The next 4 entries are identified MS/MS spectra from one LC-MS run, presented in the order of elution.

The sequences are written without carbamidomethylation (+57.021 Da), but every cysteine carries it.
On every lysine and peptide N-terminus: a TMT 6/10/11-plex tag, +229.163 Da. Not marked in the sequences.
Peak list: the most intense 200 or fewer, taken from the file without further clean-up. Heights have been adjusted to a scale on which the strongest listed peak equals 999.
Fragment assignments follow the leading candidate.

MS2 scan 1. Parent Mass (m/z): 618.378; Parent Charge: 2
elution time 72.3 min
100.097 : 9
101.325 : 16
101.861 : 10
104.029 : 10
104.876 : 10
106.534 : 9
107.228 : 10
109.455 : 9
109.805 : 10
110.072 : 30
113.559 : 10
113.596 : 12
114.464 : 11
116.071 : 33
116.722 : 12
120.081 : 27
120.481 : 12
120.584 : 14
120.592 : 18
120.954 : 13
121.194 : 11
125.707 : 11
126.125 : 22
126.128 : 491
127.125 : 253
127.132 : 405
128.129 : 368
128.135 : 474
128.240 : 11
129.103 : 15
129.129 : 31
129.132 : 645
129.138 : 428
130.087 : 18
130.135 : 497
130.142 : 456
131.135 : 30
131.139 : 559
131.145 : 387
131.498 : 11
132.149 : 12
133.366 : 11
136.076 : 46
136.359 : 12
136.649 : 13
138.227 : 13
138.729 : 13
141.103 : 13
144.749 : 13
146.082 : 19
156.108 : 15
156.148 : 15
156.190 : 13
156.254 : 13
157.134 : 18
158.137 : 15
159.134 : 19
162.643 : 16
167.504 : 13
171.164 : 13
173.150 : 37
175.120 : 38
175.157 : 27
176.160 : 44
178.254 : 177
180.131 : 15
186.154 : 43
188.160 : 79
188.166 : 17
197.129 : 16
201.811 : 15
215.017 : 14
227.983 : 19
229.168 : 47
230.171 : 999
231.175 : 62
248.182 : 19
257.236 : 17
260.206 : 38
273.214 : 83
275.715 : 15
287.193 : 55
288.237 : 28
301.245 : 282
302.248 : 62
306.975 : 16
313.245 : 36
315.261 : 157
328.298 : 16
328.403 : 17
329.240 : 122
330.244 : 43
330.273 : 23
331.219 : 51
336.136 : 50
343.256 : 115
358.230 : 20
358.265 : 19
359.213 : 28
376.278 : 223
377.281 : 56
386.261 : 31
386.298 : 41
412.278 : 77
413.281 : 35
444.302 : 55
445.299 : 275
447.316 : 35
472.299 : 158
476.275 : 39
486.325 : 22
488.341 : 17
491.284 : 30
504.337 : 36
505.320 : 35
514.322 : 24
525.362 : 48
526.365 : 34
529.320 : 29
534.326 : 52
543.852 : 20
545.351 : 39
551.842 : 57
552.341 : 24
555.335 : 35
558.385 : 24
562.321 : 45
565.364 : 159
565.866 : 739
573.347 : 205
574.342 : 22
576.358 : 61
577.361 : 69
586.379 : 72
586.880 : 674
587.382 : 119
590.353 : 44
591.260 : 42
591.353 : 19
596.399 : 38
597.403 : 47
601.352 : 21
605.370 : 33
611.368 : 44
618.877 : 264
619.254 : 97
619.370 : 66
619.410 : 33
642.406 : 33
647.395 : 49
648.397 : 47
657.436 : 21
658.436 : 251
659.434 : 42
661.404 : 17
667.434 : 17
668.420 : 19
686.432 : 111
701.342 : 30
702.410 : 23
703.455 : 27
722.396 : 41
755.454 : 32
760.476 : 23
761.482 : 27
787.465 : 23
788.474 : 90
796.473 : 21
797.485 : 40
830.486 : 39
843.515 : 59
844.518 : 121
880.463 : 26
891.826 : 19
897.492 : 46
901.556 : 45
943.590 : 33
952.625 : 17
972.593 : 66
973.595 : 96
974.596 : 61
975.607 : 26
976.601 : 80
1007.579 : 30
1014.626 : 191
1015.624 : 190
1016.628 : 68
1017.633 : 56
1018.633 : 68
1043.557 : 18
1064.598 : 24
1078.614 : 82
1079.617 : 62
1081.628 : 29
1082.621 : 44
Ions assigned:
230.171	whole tag
129.132	reporter ion
131.139	reporter ion
130.135	reporter ion
126.128	reporter ion
128.135	reporter ion
130.142	reporter ion
129.138	reporter ion
127.132	reporter ion
131.145	reporter ion
128.129	reporter ion
301.245	a1
127.125	reporter ion
376.278	y1
329.240	b1
412.278	b2-CH4SO
586.379	precursor-CH4SO^2+
302.248	a1 iso1
231.175	whole tag iso1
576.358	y3
843.515	y6-CH4SO
377.281	y1 iso1
647.395	y4
525.362	b3-CH4SO
330.244	b1 iso1
476.275	b2
596.399	b4-CH4SO
413.281	b2-CH4SO iso1
505.320	y2
526.365	b3-CH4SO iso1
129.129	reporter ion
131.135	reporter ion
760.476	y5
126.125	reporter ion
358.265	y1-H2O
667.434	b5-CH4SO
132.149	reporter ion iso1
Best candidate: VM[+15.9949]LAAEK (confidence 0.90)
Modifications: oxidation on M2; Monoisotopic mass: 1234.7361 Da; From protein: Transcriptional regulator, BadM/Rrf2 family (Dhaf_0818, B8FWZ5); Taxon: Desulfitobacterium hafniense

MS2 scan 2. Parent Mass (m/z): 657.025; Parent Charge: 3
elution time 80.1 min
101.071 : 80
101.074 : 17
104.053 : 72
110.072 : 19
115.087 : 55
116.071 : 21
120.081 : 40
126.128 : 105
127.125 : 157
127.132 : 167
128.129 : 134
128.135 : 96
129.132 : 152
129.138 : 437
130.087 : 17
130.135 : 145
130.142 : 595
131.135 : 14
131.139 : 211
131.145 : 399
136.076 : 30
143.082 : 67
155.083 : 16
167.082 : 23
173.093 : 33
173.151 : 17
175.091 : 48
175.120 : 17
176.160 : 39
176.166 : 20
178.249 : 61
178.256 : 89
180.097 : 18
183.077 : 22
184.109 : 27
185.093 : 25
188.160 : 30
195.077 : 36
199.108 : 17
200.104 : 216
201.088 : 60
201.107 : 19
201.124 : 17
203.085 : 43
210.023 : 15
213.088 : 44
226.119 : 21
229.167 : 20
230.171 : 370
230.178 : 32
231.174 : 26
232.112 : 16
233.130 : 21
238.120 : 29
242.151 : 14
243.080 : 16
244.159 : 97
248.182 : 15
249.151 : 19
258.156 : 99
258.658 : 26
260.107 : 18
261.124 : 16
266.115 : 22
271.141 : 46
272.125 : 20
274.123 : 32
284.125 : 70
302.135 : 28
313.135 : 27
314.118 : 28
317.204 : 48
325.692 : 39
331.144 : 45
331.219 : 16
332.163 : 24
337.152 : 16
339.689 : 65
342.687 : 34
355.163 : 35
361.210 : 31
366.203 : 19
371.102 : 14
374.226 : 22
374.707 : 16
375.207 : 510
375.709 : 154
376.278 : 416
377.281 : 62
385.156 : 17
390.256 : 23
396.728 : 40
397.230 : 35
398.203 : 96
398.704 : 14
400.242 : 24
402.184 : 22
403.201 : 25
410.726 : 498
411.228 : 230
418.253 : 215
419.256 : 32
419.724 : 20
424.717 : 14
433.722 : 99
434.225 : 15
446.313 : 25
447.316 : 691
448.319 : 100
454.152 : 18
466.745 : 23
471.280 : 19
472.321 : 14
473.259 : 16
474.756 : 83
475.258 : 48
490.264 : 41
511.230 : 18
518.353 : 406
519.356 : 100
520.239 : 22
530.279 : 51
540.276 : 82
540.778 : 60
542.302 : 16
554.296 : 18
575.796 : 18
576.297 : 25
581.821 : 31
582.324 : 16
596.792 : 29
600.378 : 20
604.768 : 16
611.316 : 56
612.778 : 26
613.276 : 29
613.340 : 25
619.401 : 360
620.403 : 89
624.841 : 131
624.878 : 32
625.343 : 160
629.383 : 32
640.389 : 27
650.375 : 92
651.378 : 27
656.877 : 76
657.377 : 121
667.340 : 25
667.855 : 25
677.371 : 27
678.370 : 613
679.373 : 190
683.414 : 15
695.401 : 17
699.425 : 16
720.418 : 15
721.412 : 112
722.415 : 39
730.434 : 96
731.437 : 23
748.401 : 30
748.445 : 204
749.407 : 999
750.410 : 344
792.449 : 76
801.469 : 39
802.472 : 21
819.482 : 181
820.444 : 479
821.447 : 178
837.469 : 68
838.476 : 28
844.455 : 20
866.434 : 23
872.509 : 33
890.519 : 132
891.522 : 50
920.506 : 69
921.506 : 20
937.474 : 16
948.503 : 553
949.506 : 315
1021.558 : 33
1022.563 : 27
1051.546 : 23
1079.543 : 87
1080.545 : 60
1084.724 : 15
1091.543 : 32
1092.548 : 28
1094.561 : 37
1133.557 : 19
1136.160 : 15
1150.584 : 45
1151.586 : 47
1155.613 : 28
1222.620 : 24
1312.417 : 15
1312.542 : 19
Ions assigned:
749.407	b5
447.316	y2
678.370	b4
130.142	reporter ion
948.503	b7
820.444	b6
129.138	reporter ion
376.278	y1
518.353	y3
131.145	reporter ion
230.171	whole tag
619.401	y4
750.410	b5 iso1
949.506	b7 iso1
200.104	AQ internal
418.253	b2
131.139	reporter ion
748.445	y5
679.373	b4 iso1
819.482	y6
821.447	b6 iso1
127.132	reporter ion
127.125	reporter ion
129.132	reporter ion
130.135	reporter ion
128.129	reporter ion
890.519	y7
721.412	a5
126.128	reporter ion
448.319	y2 iso1
519.356	y3 iso1
730.434	y5-H2O
128.135	reporter ion
650.375	a4
620.403	y4 iso1
1079.543	b8
101.071	Q immonium
792.449	a6
104.053	M immonium
284.125	AET-H2O internal
920.506	a7
143.082	AA internal
377.281	y1 iso1
201.088	AE internal
1080.545	b8 iso1
115.087	AA-CO internal
891.522	y7 iso1
175.091	MA-CO internal
317.204	b1
1151.586	b9 iso1
271.141	AAQ internal
331.144	AQM internal
1150.584	b9
203.085	MA internal
722.415	a5 iso1
801.469	y6-H2O
872.509	y7-H2O
173.093	TA internal
1021.558	y8
419.256	b2 iso1
274.123	MAA internal
136.076	Y immonium
302.135	AET internal
651.378	a4 iso1
1022.563	y8 iso1
231.174	whole tag iso1
403.201	PYAA internal
332.163	PYA internal
400.242	b2-H2O
390.256	a2
731.437	y5-H2O iso1
1051.546	a8
183.077	AE-H2O internal
402.184	AAQM internal
802.472	y6-H2O iso1
233.130	PY-CO internal
272.125	AAE internal
921.506	a7 iso1
201.107	AQ internal iso1
1133.557	b9-NH3
260.107	QM internal
199.108	TP internal
155.083	TA-H2O internal
232.112	QM-CO internal
261.124	PY internal
131.135	reporter ion
Best candidate: STPYAAQMAAETAAK (confidence 0.99)
Modifications: only the fixed ones; Monoisotopic mass: 1968.0392 Da; From protein: Small ribosomal subunit protein uS11 (rpsK, B8G1Z2); Taxon: Desulfitobacterium hafniense

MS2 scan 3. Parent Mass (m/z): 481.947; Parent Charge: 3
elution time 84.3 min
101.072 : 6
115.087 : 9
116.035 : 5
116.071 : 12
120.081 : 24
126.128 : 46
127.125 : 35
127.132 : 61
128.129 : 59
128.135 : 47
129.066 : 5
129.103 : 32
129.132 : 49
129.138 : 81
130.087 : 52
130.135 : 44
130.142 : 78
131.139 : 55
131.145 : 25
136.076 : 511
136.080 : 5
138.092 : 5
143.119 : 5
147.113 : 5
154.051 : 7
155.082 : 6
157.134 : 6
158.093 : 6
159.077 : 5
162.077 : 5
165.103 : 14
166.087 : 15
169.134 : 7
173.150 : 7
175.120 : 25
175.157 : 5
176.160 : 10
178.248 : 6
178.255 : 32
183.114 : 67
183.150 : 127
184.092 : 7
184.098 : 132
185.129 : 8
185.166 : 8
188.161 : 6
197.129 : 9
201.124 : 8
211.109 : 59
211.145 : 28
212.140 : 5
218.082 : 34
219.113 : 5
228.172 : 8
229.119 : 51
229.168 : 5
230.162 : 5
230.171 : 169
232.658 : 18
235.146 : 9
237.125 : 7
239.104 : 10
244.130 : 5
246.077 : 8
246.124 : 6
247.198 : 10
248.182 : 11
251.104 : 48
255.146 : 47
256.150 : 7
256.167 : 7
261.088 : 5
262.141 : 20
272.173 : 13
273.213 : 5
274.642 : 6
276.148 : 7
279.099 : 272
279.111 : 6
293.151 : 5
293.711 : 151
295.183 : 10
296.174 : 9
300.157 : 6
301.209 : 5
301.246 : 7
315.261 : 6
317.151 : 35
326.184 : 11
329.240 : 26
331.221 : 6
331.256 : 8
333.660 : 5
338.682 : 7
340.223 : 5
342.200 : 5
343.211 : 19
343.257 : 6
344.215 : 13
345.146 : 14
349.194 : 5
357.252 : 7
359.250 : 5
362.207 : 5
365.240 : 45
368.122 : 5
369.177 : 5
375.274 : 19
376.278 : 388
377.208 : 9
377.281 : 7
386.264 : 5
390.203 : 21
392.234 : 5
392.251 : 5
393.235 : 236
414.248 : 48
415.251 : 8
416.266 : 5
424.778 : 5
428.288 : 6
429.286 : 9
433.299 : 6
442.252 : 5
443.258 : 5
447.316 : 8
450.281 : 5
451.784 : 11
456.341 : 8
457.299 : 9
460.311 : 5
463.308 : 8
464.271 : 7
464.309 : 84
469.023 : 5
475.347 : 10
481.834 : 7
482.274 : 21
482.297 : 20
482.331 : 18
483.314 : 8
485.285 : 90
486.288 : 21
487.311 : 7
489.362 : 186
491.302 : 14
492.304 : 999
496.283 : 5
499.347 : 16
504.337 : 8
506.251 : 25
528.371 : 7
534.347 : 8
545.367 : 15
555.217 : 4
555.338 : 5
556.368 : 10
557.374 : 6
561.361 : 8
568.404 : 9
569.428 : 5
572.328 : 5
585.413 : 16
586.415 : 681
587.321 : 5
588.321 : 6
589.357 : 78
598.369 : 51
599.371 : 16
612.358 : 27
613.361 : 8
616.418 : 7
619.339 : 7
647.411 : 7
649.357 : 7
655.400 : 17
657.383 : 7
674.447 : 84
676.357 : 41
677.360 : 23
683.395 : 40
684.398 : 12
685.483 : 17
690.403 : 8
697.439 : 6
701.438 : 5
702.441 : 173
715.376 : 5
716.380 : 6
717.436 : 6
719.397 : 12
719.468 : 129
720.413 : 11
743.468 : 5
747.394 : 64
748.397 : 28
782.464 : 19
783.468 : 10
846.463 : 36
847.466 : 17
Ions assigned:
230.171	whole tag
485.285	y5
129.138	reporter ion
130.142	reporter ion
747.394	b5
127.132	reporter ion
128.129	reporter ion
131.139	reporter ion
598.369	y6
129.132	reporter ion
414.248	y4
128.135	reporter ion
255.146	y2-NH3
126.128	reporter ion
130.135	reporter ion
676.357	b4
683.395	b5-CH4SO
846.463	b6
127.125	reporter ion
748.397	b5 iso1
612.358	b4-CH4SO
175.120	y1
131.145	reporter ion
506.251	b2
677.360	b4 iso1
486.288	y5 iso1
782.464	b6-CH4SO
343.211	y3
847.466	b6 iso1
599.371	y6 iso1
272.173	y2
719.397	a5
684.398	b5-CH4SO iso1
326.184	y3-NH3
783.468	b6-CH4SO iso1
377.208	b1
415.251	y4 iso1
613.361	b4-CH4SO iso1
256.150	y2-NH3 iso1
619.339	b3
158.093	y1-NH3
697.439	y7
555.338	b3-CH4SO
442.252	b2-CH4SO
Best candidate: M[+15.9949]EIGAVIAAAPR (confidence 0.90)
Modifications: oxidation on M1; Monoisotopic mass: 1442.8118 Da; From protein: Phosphoribosylformylglycinamidine synthase (Dhaf_1471, B8FNZ8); Taxon: Desulfitobacterium hafniense

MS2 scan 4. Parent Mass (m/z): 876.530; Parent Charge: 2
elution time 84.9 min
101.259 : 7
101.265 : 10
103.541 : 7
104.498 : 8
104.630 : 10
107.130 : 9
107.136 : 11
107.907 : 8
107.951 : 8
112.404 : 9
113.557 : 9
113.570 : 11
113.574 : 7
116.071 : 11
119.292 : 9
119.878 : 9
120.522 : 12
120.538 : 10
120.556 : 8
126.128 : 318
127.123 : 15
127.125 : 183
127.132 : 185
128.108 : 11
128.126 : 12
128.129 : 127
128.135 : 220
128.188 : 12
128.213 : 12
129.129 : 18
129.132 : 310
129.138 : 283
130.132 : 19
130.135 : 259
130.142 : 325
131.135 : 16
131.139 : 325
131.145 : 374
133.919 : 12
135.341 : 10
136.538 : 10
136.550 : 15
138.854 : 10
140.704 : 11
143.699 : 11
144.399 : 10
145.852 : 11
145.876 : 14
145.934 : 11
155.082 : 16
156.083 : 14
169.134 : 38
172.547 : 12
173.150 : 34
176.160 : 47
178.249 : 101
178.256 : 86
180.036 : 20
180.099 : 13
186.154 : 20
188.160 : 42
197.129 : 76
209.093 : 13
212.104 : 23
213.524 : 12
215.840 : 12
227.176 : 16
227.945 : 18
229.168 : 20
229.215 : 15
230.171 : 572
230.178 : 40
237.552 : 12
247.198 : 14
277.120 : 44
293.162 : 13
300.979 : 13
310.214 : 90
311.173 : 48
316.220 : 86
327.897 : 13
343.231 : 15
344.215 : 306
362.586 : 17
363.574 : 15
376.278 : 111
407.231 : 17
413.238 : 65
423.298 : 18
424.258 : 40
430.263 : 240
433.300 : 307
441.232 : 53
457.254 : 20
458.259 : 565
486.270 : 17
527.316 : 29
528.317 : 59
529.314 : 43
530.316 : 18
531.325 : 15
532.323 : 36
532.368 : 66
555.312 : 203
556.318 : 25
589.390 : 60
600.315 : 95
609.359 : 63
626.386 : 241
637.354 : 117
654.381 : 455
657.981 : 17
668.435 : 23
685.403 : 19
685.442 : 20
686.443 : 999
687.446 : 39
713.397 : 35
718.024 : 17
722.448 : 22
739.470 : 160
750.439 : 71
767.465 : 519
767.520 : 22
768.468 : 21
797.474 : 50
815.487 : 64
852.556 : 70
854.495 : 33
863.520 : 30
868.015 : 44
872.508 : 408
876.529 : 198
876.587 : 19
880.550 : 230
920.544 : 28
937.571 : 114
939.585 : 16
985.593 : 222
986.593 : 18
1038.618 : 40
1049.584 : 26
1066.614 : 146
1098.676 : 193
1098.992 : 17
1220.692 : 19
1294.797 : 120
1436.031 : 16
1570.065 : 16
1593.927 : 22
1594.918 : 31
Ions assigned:
686.443	y5
230.171	whole tag
458.259	b2
767.465	b5
654.381	b4
872.508	y7
131.145	reporter ion
130.142	reporter ion
131.139	reporter ion
126.128	reporter ion
129.132	reporter ion
433.300	y2
344.215	b1
129.138	reporter ion
130.135	reporter ion
626.386	a4
430.263	a2
880.550	b6
985.593	y8
128.135	reporter ion
555.312	b3
876.529	precursor^2+
1098.676	y9
127.132	reporter ion
127.125	reporter ion
739.470	a5
1066.614	b8
128.129	reporter ion
1294.797	y11
637.354	b4-NH3
937.571	b7
376.278	y1
310.214	PVL internal
316.220	a1
197.129	PV internal
750.439	b5-NH3
852.556	a6
532.368	y3
815.487	y6
609.359	PVLIGE internal
589.390	y4
441.232	b2-NH3
797.474	y6-H2O
311.173	NPV internal
868.015	precursor-NH3^2+
1038.618	a8
424.258	NPVL internal
687.446	y5 iso1
169.134	PV-CO internal
854.495	y7-H2O
863.520	b6-NH3
527.316	a3
920.544	b7-NH3
1049.584	b8-NH3
556.318	b3 iso1
212.104	NP internal
768.468	b5 iso1
1220.692	b10
130.132	reporter ion
986.593	y8 iso1
423.298	PVLI internal
129.129	reporter ion
227.176	LI internal
155.082	PG internal
131.135	reporter ion
127.123	reporter ion
128.126	reporter ion
Best candidate: NNPVLIGEPGVGK (confidence 0.99)
Modifications: only the fixed ones; Monoisotopic mass: 1751.0347 Da

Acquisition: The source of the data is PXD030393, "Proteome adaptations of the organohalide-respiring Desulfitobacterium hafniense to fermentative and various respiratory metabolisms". The analysed material came from Desulfitobacterium hafniense DCB-2. Experimental condition: strain: DCB-2; material: cells; extract: OFF-Gel peptide fraction; fraction: 06. Cleavage enzyme: trypsin. The peptide ions were fragmented by HCD; the mass spectrometer was Orbitrap Fusion Lumos.